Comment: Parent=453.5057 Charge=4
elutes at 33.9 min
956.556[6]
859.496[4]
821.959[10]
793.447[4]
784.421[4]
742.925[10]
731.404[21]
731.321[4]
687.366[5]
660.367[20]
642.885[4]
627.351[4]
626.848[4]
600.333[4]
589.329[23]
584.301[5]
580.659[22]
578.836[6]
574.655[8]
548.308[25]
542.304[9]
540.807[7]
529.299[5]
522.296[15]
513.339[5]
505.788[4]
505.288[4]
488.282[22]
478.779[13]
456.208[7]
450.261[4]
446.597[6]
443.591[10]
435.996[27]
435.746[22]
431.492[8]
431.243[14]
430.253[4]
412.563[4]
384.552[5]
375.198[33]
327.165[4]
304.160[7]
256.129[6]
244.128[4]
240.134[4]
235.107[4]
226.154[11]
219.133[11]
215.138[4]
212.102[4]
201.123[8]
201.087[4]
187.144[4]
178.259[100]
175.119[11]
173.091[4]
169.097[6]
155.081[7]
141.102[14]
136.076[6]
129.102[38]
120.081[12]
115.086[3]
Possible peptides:
1. APGTAEKLSPKAATLAER | 99%
Elemental formula: C78H135N23O26; Monoisotopic mass: 1809.9949 Da; Error: -0.6 ppm; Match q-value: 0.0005; From protein: Serpin H1 (SERPINH1, P50454); Precursor neutral mass: 1809.994 Da; Stretches of unproven order: A5-E6
Ion assignments: y3 at 375.198, y17⁴⁺ iso1 at 435.996, y16³⁺ at 548.308, y5 at 589.329, y17⁴⁺ at 435.746, y4 at 488.282, y17³⁺ at 580.659, y7 at 731.404, y6 at 660.367, y10²⁺ at 522.296, a2 at 141.102, y9²⁺ at 478.779, int PK at 226.154, y1 at 175.119, y16²⁺ at 821.959, y14²⁺ at 742.925, int LS at 201.123, int PGTAE at 456.208, b11²⁺ at 540.807, int PG at 155.081, y2 at 304.160, y9 at 956.556, int PGT at 256.129, y11²⁺ at 578.836, b2 at 169.097, int PGTAEK at 584.301, y15³⁺ at 529.299, b12³⁺ at 384.552, y8 at 859.496, y12²⁺ at 642.885, y15²⁺ at 793.447, b4 at 327.165, int AAT at 244.128, int TL-CO at 187.144, int TA at 173.091, y8²⁺ at 430.253, int TL at 215.138, int AE at 201.087

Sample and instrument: The specimen is from Homo sapiens. Sample conditions: material: brain tumor tissue; clinical group: medulloblastoma; extract: HLA class II immunoprecipitation (Tü39 and L243). The peptides under study were measured in the absence of a protease digestion step. Setup: Orbitrap Fusion Lumos, HCD.